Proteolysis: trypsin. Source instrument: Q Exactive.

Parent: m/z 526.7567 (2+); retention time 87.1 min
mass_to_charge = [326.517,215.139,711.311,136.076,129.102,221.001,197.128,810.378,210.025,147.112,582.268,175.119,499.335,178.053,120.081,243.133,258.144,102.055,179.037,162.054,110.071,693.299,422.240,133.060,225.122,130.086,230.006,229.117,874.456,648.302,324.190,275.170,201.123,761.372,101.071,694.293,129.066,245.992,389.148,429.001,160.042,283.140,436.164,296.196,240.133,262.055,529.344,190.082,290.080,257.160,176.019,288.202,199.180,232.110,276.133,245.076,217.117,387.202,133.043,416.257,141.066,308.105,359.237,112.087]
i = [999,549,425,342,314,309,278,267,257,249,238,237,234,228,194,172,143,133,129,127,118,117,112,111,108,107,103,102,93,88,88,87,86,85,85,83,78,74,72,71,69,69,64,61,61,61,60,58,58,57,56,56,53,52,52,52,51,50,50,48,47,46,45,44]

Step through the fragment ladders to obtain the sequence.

Taking the precursor at m/z 526.7567 with its charge of 2+, we get a neutral mass of 1051.499 Da.

y-ion series, C-terminus onward, starting at 19.018 (water plus a proton):
y1 147.112: +128.094 = K
y2 275.170: +128.058 = Q
y3 422.240: +147.070 = F
y4 582.268: +160.028 = C(+57.02)
y5 711.311: +129.043 = E
y6 810.378: +99.067 = V
MH+ minus the last y ion: 242.13 = tentatively E + L/I, or K + N, order unknown

Reading, N- to C-terminus: [242.13 Da]VEC[Carbamidomethyl]FQK (unresolved stretches are given as masses).

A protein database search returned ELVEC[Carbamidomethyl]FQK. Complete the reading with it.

- EL: calculated 242.127, observed 242.13
Total: 1051.501 Da calculated, 1051.499 Da from the precursor.

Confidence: near certain
Annotated peaks:
mz,ion
147.112,y(1) +K
275.170,y(2) +Q
422.240,y(3) +F
582.268,y(4) +C[Carbamidomethyl]
711.311,y(5) +E
810.378,y(6) +V
243.133,b(2) +EL
129.102,y(1)-H2O
130.086,y(1)-NH3
257.160,y(2)-H2O
258.144,y(2)-NH3
693.299,y(5)-H2O
225.122,b(2)-H2O
324.190,b(3)-H2O
102.055,a(1)
215.139,a(2)
389.148,int(VEC[Carbamidomethyl])
436.164,int(C[Carbamidomethyl]FQ)
101.071,immonium Q
120.081,immonium F
133.043,immonium C(cam)